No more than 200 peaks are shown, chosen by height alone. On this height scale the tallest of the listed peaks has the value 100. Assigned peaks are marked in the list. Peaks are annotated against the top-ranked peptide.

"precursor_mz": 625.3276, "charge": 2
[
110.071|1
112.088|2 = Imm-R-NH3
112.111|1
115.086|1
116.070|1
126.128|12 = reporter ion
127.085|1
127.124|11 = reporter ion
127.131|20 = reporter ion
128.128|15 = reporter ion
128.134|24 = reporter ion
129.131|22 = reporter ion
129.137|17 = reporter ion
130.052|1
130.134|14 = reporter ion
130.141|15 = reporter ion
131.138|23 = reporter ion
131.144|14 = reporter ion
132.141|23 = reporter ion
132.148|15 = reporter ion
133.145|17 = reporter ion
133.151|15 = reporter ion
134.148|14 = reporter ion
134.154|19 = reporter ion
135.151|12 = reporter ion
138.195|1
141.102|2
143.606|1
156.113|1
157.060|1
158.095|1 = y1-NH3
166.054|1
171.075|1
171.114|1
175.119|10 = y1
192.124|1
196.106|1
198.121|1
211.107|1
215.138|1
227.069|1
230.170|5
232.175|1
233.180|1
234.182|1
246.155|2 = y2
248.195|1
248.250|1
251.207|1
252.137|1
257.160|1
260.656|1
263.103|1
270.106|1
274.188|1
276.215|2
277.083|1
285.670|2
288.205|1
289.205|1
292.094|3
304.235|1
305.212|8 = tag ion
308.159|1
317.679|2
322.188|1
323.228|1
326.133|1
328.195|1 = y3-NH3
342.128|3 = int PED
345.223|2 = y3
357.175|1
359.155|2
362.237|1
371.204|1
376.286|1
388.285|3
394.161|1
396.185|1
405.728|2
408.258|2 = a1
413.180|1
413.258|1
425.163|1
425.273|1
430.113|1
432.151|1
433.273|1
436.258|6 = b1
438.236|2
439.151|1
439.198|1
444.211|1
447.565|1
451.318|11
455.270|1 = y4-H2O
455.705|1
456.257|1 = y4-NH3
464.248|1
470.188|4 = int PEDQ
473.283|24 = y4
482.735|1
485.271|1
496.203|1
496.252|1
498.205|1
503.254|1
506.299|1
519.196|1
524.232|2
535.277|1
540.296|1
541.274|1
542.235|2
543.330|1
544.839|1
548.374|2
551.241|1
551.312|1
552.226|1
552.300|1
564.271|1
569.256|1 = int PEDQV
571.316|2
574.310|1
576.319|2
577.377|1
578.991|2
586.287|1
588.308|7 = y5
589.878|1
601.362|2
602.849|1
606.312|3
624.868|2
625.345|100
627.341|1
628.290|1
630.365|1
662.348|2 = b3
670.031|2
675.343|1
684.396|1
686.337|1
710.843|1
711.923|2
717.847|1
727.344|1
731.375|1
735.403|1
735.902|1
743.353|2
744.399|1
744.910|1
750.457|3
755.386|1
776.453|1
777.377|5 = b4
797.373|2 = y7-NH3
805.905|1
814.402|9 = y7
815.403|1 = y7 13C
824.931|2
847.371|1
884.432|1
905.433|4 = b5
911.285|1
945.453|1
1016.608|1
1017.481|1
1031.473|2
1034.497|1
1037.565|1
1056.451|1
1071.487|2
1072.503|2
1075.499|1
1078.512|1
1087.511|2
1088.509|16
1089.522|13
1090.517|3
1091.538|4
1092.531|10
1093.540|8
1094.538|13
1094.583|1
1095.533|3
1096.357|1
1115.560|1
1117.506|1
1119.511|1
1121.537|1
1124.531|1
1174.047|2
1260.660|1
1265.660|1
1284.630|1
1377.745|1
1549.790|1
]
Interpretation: [TMTpro]-MPEDQVAR
Reliability: firm
Mods: a TMTpro tag on the N-terminus
Molecular formula: C46[13C]7H89N13[15N]2O17S
Mass error: -4.0 ppm
Intensity explained: 53%
Backbone bonds with an ion: 6 of 7
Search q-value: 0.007
Protein: Neurofascin (NFASC, O94856)
Protein's organism: Homo sapiens
Measured neutral mass: 1248.641 Da

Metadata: Source species: Homo sapiens. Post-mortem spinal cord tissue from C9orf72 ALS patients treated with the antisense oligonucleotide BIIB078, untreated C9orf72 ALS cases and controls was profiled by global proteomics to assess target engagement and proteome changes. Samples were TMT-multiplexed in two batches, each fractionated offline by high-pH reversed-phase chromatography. Recorded for this sample: run type: fraction series; material: spinal cord tissue; extract: high-pH reversed-phase peptide fraction; fraction: 43. The protein sample was treated with trypsin for digestion. Acquired on Orbitrap Astral with HCD.